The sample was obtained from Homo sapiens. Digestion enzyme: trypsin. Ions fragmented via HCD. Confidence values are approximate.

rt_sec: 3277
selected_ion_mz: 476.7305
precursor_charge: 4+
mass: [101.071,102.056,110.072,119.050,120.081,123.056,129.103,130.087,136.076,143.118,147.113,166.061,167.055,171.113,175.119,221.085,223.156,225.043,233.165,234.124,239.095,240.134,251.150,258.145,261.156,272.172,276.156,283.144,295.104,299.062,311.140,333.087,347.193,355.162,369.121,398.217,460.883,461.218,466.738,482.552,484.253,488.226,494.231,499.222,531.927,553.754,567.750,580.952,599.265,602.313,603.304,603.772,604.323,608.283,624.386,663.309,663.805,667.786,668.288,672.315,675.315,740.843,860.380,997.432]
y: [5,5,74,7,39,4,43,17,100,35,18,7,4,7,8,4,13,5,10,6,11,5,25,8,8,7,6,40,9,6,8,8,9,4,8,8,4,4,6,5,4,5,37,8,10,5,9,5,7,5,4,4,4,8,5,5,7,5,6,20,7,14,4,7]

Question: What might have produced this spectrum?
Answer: YFLHQSREETEHAEK [99%]

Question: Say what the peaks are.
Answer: 136.08 -> Y immonium | 110.07 -> H immonium | 129.10 -> y1-H2O | 283.14 -> a2 | 120.08 -> F immonium | 494.23 -> y12+++ | 251.15 -> internal-LH | 672.32 -> y11++ | 147.11 -> y1 | 130.09 -> y1-NH3 | 740.84 -> y12++ | 223.16 -> internal-LH-CO | 531.93 -> y13+++ | 347.19 -> y3 | 311.14 -> b2 | 398.22 -> internal-FLH | 608.28 -> y10++ | 258.15 -> y2-H2O | 663.81 -> y11-NH3++ | 466.74 -> b7++ | 276.16 -> y2 | 663.31 -> y11-H2O++ | 102.06 -> E immonium | 580.95 -> y14+++ | 101.07 -> Q immonium | 484.25 -> y4

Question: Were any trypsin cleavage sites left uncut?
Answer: Yes: after R7 (1 in all).

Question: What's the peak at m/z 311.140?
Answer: That peak, m/z 311.140, is b2: the first 2 residues (YF), charge 1+.

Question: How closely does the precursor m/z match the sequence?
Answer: Computed m/z 476.7288, giving +3.6 ppm error.

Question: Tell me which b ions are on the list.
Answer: b2 and b7.